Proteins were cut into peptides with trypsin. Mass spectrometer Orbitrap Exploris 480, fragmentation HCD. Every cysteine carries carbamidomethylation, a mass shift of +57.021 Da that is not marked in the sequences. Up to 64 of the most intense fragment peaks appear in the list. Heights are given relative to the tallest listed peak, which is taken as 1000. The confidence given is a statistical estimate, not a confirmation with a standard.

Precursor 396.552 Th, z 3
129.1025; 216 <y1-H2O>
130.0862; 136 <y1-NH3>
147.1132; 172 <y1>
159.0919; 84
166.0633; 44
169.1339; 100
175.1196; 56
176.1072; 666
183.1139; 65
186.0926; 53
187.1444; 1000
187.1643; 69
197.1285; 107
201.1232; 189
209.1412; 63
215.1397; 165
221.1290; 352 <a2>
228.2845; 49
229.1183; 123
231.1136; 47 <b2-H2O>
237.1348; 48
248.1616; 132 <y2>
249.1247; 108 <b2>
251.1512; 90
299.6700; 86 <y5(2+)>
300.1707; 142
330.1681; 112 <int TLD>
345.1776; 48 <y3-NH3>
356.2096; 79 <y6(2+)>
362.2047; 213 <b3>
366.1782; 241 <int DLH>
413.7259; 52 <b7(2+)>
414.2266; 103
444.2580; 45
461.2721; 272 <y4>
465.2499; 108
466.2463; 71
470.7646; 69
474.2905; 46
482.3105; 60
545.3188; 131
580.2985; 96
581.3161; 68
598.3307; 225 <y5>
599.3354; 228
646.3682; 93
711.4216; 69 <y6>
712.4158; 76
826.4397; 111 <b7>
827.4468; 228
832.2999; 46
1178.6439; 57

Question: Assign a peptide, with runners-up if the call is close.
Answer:
1. FTLDLHVNTK	99%

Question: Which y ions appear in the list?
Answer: y1, y2, y4, y5 and y6.